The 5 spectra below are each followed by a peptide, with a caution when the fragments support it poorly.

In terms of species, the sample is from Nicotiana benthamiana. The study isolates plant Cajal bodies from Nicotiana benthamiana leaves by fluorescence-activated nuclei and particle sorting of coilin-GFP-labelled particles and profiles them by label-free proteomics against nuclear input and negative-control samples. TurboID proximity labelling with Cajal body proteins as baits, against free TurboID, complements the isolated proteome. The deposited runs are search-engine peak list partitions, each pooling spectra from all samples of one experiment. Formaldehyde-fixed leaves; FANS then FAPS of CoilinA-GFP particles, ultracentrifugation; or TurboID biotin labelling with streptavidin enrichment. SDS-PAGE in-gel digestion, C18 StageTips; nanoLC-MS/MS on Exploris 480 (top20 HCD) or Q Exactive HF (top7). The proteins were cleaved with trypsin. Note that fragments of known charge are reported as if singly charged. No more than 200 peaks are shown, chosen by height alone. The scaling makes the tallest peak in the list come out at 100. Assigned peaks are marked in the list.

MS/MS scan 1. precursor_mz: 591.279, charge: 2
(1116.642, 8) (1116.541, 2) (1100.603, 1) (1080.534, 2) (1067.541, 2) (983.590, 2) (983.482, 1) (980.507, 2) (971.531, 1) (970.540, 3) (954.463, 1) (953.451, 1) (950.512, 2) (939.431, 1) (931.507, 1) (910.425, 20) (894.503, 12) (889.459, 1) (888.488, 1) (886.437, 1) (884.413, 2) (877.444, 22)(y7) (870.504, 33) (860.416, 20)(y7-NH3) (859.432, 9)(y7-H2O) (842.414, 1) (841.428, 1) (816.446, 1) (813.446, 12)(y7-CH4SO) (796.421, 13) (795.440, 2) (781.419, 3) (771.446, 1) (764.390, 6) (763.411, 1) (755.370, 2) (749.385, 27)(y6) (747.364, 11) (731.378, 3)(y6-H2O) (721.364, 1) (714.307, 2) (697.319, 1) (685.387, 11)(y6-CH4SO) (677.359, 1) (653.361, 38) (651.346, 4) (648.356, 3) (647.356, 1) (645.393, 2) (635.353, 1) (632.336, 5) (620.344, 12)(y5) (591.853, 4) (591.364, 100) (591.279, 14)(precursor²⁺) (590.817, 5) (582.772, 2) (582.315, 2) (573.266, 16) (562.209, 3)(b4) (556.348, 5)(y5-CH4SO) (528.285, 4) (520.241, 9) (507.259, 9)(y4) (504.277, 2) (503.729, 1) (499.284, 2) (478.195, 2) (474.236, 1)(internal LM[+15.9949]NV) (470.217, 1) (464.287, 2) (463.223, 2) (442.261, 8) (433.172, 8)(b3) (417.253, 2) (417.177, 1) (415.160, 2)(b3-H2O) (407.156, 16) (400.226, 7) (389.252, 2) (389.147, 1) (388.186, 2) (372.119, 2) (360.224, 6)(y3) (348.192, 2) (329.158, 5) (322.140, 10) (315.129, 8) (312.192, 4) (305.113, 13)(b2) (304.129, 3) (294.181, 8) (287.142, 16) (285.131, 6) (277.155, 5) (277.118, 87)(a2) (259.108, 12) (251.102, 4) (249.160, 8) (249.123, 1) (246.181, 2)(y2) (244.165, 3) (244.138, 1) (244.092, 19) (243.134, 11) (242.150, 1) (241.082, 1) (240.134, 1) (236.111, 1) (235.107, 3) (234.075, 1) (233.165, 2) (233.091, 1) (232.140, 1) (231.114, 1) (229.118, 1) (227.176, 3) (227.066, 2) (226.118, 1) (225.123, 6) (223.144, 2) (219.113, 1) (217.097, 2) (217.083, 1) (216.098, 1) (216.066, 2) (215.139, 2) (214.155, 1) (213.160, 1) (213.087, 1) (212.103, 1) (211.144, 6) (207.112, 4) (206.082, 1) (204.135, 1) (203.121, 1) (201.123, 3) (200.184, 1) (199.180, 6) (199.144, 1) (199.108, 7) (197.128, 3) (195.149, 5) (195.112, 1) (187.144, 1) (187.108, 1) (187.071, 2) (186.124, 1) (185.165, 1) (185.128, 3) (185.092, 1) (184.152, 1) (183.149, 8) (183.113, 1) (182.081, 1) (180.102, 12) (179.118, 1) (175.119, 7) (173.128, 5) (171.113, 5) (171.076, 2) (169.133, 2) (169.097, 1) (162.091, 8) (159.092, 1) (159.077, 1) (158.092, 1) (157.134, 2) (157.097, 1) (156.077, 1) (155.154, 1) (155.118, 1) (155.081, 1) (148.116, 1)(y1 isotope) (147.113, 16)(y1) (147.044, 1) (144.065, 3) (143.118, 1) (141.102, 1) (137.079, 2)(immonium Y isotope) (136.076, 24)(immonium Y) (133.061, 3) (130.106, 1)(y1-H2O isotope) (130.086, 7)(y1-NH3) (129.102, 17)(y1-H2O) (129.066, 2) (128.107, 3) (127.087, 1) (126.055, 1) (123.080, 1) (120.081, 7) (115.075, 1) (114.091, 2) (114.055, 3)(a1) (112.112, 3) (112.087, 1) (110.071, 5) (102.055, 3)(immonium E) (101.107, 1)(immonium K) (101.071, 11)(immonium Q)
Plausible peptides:
* [+26.0157]-DYQELM[+15.9949]NVK: 0.75

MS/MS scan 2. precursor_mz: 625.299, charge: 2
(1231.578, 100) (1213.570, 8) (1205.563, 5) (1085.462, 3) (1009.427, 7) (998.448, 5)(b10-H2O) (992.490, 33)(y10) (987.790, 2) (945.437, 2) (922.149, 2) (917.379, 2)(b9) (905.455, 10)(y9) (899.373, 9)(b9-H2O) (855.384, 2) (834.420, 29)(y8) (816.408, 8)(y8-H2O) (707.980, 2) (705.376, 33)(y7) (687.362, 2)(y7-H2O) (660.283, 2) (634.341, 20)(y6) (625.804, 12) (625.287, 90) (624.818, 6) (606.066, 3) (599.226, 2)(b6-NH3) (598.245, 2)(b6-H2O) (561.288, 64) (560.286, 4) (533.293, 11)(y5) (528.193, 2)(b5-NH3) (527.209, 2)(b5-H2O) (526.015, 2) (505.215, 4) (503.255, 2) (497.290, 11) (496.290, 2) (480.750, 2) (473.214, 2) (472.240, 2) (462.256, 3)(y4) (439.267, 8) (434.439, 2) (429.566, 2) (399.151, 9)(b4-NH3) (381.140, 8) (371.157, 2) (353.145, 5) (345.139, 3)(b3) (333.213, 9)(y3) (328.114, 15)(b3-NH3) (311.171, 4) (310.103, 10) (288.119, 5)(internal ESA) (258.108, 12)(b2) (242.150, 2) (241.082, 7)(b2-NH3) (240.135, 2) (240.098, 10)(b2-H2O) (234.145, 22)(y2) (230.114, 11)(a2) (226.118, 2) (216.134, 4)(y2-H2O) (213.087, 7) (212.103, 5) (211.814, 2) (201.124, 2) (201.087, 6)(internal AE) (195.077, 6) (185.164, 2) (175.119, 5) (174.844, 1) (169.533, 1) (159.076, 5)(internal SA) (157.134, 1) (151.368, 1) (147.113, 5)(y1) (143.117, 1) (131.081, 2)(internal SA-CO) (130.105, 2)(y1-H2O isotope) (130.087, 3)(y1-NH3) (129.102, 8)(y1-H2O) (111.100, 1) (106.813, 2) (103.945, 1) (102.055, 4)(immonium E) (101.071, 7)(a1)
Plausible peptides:
* QESAEATAEVSK: 0.75

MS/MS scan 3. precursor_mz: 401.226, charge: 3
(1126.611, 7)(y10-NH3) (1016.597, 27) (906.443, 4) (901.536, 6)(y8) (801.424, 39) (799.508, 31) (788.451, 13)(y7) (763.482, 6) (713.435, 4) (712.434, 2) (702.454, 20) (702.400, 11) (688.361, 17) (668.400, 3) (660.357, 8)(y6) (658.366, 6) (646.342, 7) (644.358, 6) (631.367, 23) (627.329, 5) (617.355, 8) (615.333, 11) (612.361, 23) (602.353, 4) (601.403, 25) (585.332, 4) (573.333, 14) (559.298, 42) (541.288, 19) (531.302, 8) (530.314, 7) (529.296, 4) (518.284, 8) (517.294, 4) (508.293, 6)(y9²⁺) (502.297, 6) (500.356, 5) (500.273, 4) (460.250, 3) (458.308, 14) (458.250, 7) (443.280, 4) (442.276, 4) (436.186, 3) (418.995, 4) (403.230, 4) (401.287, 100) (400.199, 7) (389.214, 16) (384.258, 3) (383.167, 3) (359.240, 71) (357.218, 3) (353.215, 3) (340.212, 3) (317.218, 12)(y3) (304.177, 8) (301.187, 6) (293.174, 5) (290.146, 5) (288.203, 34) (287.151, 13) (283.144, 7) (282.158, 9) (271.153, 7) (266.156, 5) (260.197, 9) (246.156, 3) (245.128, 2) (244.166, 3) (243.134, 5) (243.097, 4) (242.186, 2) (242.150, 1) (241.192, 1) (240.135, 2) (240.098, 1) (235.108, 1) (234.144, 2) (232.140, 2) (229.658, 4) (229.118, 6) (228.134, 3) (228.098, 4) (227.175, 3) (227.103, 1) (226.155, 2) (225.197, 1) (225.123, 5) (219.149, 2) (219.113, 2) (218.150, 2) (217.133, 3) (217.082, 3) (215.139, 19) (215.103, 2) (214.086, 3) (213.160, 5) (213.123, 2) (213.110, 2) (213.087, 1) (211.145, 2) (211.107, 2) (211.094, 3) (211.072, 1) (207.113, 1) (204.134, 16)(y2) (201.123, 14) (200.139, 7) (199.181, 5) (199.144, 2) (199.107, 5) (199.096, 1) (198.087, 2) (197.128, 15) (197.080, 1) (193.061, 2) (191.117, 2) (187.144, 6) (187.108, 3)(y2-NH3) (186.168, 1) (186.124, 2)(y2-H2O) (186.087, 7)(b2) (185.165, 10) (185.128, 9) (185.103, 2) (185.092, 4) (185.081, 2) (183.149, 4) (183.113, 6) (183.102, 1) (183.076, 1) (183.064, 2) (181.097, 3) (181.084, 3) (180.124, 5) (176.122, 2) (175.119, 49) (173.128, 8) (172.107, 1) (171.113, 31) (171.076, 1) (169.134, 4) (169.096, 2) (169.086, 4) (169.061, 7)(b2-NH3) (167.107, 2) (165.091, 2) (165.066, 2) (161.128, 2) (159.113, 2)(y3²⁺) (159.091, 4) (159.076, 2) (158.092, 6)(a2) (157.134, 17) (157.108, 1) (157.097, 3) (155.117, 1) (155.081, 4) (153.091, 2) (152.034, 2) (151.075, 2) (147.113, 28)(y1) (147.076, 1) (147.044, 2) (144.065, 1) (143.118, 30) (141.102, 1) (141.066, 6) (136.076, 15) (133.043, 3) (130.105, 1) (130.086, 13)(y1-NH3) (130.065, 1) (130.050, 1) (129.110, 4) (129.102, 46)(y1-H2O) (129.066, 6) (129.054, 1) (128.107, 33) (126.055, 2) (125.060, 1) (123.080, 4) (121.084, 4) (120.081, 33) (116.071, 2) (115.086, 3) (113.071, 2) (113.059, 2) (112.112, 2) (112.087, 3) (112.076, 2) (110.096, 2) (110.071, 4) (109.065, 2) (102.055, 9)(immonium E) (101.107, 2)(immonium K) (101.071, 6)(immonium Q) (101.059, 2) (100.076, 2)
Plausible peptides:
* GQNLKDEVLGK at M+1: 0.90

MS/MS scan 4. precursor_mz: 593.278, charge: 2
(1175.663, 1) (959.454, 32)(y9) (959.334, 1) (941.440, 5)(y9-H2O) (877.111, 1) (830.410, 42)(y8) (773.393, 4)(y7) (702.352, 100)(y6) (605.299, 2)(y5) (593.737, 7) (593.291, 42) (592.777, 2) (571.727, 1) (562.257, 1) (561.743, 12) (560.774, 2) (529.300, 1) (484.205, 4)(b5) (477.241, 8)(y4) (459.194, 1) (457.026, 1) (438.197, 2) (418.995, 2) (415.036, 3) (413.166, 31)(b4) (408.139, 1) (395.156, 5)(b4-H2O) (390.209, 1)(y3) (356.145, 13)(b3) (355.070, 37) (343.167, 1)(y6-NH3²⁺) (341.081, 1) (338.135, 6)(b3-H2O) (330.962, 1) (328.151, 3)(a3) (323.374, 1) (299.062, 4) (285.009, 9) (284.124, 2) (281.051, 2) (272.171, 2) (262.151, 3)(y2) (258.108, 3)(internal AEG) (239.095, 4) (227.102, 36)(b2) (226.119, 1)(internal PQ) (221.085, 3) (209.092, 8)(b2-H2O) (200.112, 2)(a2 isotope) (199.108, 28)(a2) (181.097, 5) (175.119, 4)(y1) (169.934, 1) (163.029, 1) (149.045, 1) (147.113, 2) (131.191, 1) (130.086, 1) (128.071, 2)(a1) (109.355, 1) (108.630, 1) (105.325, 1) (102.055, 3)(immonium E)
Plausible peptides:
* [+26.0157]-EAEGAPQSQSR: 0.80

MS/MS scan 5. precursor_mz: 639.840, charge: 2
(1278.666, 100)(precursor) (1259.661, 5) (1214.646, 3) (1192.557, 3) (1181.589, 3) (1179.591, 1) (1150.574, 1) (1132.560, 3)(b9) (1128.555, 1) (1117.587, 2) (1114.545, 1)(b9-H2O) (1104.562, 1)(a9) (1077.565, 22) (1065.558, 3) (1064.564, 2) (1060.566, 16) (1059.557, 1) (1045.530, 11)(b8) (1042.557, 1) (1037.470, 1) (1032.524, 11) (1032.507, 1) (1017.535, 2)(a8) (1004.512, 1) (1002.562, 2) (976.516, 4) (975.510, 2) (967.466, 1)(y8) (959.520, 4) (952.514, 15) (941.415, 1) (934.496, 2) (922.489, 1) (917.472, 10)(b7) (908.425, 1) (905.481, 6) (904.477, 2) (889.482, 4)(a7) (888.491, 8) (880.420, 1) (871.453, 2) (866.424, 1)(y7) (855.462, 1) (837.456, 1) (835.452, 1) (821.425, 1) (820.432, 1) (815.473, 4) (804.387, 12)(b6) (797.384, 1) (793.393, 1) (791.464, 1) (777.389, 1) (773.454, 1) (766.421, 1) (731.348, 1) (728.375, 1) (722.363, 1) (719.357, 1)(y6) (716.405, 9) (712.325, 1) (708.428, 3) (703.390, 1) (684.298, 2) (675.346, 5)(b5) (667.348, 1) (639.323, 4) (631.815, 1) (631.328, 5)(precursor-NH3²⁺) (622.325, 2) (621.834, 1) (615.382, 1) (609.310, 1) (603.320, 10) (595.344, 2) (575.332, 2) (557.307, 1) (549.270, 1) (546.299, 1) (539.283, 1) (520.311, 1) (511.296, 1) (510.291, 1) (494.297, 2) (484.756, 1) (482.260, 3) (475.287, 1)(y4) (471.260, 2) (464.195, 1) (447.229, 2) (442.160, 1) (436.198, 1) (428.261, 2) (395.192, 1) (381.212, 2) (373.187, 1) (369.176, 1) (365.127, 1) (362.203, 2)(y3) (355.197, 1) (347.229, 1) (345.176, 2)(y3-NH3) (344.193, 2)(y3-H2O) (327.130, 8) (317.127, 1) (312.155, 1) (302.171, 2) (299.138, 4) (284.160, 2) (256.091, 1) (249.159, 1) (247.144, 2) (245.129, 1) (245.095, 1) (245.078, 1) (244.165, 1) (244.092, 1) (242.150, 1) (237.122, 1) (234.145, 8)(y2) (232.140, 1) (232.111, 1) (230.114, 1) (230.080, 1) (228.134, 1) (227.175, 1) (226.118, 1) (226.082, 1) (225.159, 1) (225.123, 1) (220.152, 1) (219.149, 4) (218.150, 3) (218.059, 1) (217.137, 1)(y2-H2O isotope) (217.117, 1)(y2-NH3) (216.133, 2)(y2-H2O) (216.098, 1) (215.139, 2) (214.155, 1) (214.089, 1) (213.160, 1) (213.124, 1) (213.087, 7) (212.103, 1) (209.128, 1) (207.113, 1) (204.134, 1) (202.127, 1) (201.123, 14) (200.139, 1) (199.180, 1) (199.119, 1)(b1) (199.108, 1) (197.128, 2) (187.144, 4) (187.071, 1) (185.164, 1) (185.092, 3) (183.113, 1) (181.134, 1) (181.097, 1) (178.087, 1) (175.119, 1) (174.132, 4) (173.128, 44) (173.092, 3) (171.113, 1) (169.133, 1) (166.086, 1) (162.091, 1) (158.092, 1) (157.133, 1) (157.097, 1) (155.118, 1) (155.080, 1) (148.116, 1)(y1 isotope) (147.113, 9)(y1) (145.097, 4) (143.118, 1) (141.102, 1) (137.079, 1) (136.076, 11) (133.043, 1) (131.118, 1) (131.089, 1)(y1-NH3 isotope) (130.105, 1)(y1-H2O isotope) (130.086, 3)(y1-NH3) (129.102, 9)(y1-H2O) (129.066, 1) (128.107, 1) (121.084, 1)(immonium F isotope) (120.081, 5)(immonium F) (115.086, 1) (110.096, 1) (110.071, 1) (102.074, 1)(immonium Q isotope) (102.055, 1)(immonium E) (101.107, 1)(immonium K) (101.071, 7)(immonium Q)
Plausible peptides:
* [+42.0106]-RLTFDEIQSK: 0.50